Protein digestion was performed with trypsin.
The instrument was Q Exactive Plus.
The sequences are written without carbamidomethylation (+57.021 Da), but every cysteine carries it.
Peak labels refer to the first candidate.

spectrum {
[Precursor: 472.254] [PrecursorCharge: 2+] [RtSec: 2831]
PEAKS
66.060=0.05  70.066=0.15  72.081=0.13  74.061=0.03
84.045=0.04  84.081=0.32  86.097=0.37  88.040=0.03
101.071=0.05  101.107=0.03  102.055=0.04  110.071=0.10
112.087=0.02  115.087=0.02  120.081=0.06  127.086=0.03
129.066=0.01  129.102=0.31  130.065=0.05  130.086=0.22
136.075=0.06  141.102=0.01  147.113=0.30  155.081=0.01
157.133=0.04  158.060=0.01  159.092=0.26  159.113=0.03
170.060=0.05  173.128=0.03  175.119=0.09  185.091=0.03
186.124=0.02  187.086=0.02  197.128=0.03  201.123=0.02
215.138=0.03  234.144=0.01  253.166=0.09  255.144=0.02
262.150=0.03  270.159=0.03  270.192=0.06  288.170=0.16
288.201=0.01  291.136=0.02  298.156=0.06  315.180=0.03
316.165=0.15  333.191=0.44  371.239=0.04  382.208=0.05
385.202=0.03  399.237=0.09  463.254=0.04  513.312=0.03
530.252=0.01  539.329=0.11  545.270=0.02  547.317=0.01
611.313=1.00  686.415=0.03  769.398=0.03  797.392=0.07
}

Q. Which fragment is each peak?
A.
y1 +K: 147.11
y2 +W: 333.19
y4 +PD: 545.27
b2 +LR: 270.19
b3 +E: 399.24
b5 +PD: 611.31
b6 +W: 797.39
y1-18: 129.10
y1-17: 130.09
y2-18: 315.18
y2-17: 316.17
b2-17: 253.17
b3-17: 382.21
a3: 371.24
a6: 769.40
imm(P): 70.07
imm(E-18): 84.05
imm(K-17): 84.08
imm(L/I): 86.10
imm(D): 88.04
imm(K): 101.11
imm(E): 102.06
imm(R-17): 112.09
imm(W): 159.09

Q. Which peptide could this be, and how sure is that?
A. LREPDWK (high)

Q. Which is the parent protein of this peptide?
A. Isoform L2 of Smoothelin (Smtn, Q921U8-2), residues 891 to 897 (shared; other genes: 3).

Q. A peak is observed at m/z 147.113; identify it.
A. The peak at m/z 147.113 is y1: the last residue (K), charge 1+.

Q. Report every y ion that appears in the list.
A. y1, y2 and y4.

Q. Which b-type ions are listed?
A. b2, b3, b5 and b6.